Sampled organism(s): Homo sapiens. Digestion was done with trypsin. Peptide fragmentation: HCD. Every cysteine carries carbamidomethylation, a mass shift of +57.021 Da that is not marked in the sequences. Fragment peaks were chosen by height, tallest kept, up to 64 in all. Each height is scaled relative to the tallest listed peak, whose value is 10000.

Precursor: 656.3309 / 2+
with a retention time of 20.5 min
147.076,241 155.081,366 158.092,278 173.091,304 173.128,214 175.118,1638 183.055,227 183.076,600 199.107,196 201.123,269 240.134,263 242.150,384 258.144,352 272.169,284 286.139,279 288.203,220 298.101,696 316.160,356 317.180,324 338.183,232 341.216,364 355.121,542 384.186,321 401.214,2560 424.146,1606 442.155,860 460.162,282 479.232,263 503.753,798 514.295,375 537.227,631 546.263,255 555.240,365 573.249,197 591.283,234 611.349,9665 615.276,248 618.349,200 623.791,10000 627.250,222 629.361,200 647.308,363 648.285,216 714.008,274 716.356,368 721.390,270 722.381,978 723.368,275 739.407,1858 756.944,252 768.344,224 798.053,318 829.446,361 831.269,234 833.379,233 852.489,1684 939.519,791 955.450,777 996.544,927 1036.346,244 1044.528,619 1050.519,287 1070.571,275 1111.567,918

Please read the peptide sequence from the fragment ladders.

The uncharged mass of the precursor at m/z 656.3309 (2+) is 1310.647 Da.

y series, read from the C-terminus, beginning at water plus a proton (19.018):
y1 175.118: +156.100 = R
y3 401.214: +226.096 = possibly E + P (order not shown)
y4 514.295: +113.081 = L/I
y5 611.349: +97.054 = P
y6 739.407: +128.058 = Q
y7 852.489: +113.082 = L/I
y8 939.519: +87.030 = S
y9 996.544: +57.025 = G
y10 1111.567: +115.023 = D
Difference between MH+ and the last y ion: 200.09 = possibly A + E (order not shown)

b series, N-terminal residue first, counted from a proton (1.007):
b(n) 460.162: +459.155 = a gap that this step does not resolve
b(n) 573.249: +113.087 = L/I

Together the steps give [200.09 Da]DGSLQPL[226.096 Da]R, with each open stretch written as its mass. Read L as L or I.

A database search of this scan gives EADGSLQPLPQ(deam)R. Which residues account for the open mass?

Gap 200.09 -> EA (200.080)
Gap 226.096 -> PQ(deam) (226.095)
The whole peptide comes to 1310.647 Da, against 1310.647 measured.

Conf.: 0.99
Peak identities:
175.118: y1
401.214: y3
514.295: y4
611.349: y5
739.407: y6
852.489: y7
939.519: y8
996.544: y9
1111.567: y10
460.162: b5
573.249: b6
158.092: y1-17
384.186: y3-17
722.381: y6-17
183.076: b2-18
298.101: b3-18
355.121: b4-18
442.155: b5-18
555.240: b6-18
173.091: a2
173.128: int SL-28
201.123: int SL
240.134: int GSL-18
242.150: int LQ
258.144: int GSL